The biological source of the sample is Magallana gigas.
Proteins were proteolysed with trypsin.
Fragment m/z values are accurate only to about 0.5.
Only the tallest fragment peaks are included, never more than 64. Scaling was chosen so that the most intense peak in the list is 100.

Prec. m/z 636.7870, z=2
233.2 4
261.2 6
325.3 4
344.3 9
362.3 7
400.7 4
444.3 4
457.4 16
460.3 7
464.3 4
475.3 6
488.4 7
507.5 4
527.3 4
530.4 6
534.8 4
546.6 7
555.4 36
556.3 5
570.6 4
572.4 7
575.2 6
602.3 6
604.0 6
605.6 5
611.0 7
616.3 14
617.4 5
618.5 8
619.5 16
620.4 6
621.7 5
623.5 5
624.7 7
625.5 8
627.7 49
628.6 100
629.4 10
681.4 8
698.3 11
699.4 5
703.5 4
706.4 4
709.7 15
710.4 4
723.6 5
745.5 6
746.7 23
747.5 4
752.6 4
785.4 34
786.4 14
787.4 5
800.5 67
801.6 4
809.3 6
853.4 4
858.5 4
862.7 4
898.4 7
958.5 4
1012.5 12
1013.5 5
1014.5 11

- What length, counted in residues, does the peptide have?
  It has 10 residues.

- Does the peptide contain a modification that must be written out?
  Yes. Modification(s): carbamidomethylation on C8.

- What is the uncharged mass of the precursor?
  The value is 1271.559 Da, the product of (m/z − 1.00728) and 2.

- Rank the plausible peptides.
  {"YPNLSAYC[+57.0215]ER": "99%"}

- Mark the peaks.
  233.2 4 a2+
261.2 6 b2+
325.3 4 ?
344.3 9 ?
362.3 7 ?
400.7 4 ?
444.3 4 ?
457.4 16 ?
460.3 7 a4+
464.3 4 y3+
475.3 6 ?
488.4 7 b4+
507.5 4 ?
527.3 4 ?
530.4 6 ?
534.8 4 ?
546.6 7 ?
555.4 36 y9++
556.3 5 ?
570.6 4 ?
572.4 7 ?
575.2 6 ?
602.3 6 ?
604.0 6 ?
605.6 5 ?
611.0 7 ?
616.3 14 ?
617.4 5 ?
618.5 8 ?
619.5 16 ?
620.4 6 ?
621.7 5 ?
623.5 5 ?
624.7 7 ?
625.5 8 ?
627.7 49 prec-H2O++
628.6 100 ?
629.4 10 ?
681.4 8 y5-NH3+
698.3 11 y5+
699.4 5 y5+ iso1
703.5 4 ?
706.4 4 ?
709.7 15 ?
710.4 4 ?
723.6 5 ?
745.5 6 ?
746.7 23 ?
747.5 4 ?
752.6 4 ?
785.4 34 y6+
786.4 14 y6+ iso1
787.4 5 ?
800.5 67 ?
801.6 4 ?
809.3 6 ?
853.4 4 ?
858.5 4 ?
862.7 4 ?
898.4 7 y7+
958.5 4 ?
1012.5 12 y8+
1013.5 5 y8+ iso1
1014.5 11 ?

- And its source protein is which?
  Uncharacterized protein (CGI_10007879, K1PND3), residues 122 to 131 (shared; other genes: 11).

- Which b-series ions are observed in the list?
  b2 and b4.